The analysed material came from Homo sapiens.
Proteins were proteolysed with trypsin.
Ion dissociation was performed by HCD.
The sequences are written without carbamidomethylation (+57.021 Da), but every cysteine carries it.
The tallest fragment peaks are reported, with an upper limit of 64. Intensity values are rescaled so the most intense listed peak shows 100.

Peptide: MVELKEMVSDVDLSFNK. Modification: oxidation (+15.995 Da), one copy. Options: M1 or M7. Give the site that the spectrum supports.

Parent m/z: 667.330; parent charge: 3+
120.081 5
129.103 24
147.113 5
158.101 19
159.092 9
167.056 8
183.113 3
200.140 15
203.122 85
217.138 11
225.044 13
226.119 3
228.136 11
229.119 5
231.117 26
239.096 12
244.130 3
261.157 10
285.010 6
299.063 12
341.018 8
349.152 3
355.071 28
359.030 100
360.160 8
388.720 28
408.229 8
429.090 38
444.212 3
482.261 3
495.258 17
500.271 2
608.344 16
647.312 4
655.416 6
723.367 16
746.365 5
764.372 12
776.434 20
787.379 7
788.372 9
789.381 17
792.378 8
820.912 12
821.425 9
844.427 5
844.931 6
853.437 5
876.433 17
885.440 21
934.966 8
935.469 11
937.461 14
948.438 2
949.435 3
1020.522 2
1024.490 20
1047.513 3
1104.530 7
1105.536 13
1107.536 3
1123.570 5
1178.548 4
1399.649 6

The modification is located at M7, i.e. MVELKEM[+15.9949]VSDVDLSFNK. Placement on M7 fits b_2 at 231.117, y_13++ at 764.372 and y_15++ at 885.440; placement on M1 does not.

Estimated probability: 99%
Identified fragments: F immonium = 120.08; y_1-H2O = 129.10; y_1 = 147.11; a_2 = 203.12; VE internal = 229.12; b_2 = 231.12; y_2-NH3 = 244.13; y_2 = 261.16; SFN internal = 349.15; b_3 = 360.16; y_3 = 408.23; y_4 = 495.26; ELKE internal = 500.27; y_5 = 608.34; y_6 = 723.37; y_13++ = 764.37; b_14-NH3++ = 788.37; y_14++ = 820.91; y_15-CH4SO++ = 853.44; y_15-H2O++ = 876.43; y_15++ = 885.44; y_16++ = 934.97; y_16++ isotope = 935.47; y_8 = 937.46; y_9 = 1024.49; y_10 = 1123.57; b_10 = 1178.55; y_12 = 1399.65